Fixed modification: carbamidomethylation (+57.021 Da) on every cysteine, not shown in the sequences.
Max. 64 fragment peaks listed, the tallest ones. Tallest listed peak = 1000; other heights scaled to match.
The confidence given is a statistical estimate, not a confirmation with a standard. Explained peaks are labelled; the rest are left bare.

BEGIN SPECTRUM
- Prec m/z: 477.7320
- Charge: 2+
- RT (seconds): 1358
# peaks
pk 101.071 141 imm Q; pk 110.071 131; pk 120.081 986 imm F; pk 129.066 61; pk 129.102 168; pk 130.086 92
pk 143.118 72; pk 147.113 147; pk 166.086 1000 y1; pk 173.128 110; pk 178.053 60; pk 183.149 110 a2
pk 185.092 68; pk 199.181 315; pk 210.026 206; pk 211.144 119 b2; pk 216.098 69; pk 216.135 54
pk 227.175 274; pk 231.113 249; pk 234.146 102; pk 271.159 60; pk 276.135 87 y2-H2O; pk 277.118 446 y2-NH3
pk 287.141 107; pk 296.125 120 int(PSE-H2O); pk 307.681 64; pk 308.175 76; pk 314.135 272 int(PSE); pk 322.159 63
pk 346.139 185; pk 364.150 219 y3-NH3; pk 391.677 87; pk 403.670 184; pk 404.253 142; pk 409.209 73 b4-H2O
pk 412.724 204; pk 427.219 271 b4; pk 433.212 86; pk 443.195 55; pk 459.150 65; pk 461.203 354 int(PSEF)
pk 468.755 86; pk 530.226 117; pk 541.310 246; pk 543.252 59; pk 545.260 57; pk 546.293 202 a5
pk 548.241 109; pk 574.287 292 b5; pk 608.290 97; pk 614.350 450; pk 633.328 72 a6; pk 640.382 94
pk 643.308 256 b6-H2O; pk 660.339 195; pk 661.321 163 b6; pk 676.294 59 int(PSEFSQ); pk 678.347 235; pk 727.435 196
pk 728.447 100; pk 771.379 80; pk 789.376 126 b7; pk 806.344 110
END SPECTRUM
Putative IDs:
#1 LPSEFSQF, highly likely
Modified residues: none
Formula: C45H63N9O14
Theoretical neutral mass: 953.4494 Da
Explained intensity: 48%
From protein: Semenogelin-1 (SEMG1, P04279)
Location: 32-39
Organism: Homo sapiens
Precursor neutral mass: 953.449 Da
Residues whose order the peaks leave open: L1-P2, S3-E4

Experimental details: Species: Homo sapiens. Sample conditions: material: sperm; extract: acid-extracted protamines, gel bands of protamine 1 and 2. The proteins were cleaved with trypsin. Data were collected on Orbitrap Fusion Lumos.